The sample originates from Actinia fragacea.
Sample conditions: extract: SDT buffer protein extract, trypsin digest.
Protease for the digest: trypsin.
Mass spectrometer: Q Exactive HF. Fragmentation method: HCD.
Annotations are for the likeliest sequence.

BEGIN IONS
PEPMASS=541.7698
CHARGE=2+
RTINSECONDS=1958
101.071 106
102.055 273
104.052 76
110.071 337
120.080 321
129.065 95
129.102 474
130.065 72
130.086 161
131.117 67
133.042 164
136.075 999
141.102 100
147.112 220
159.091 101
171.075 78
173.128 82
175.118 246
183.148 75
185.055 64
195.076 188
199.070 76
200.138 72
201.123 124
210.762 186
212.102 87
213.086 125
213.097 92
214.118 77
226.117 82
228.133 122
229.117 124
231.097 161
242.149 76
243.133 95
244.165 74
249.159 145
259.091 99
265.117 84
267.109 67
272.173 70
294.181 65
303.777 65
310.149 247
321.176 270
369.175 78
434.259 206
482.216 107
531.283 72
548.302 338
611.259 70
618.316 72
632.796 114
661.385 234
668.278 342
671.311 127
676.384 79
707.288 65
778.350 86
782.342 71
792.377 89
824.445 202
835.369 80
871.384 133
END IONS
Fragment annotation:
a1 102.055
y1-H2O 129.102
y1-NH3 130.086
immonium Y 136.075
y1 147.112
a2 231.097
b2 259.091
y3 321.176
y4 434.259
y5 548.302
y6 661.385
y7 824.445
Interpretation: EEYLNLSSK - high, 99%
Mods: none
Chemical formula: C47H75N11O18
Monoisotopic mass: 1081.5292 Da
Bond coverage: 6 of 8